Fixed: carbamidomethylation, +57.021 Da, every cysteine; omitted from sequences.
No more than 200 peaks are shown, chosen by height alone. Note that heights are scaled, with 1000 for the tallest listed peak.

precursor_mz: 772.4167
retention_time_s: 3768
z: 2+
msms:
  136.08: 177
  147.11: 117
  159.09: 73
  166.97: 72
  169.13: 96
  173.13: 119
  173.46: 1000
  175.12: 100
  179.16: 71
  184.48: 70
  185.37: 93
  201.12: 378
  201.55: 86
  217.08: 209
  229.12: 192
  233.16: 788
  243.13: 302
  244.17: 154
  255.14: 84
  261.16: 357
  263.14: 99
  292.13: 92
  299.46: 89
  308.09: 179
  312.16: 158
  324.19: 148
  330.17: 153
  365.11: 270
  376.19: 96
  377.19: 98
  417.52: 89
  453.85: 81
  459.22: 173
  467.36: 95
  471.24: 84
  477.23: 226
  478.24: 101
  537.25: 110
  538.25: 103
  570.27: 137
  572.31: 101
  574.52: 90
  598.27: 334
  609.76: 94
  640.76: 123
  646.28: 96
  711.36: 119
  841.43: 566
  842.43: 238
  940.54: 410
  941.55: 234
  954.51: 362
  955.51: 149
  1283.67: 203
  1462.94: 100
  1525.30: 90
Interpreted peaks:
mz,ion
147.11,y1
244.17,y2
841.43,y7
954.51,y8
1283.67,y11
261.16,b2
376.19,b3
477.23,b4
459.22,b4-H2O
572.31,b5-H2O
233.16,a2
312.16,int. IDT-H2O
330.17,int. IDT
598.27,int. PEEEL
478.24,b4 13C
842.43,y7 13C
955.51,y8 13C
Assignment: FIDTIIPEEELPK
Confidence: 0.99
PTMs: none
Formula: C72H114N14O23
Calculated monoisotopic mass: 1542.8181 Da
Cleavages seen: 7 of 12
Neutral mass: 1542.819 Da
Residues whose order the peaks leave open: F1-I2, P7-L11

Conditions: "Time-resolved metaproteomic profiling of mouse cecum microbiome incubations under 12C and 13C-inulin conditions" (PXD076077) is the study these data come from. Peptides were generated by digestion with trypsin. Data were collected with HCD fragmentation on Orbitrap Fusion.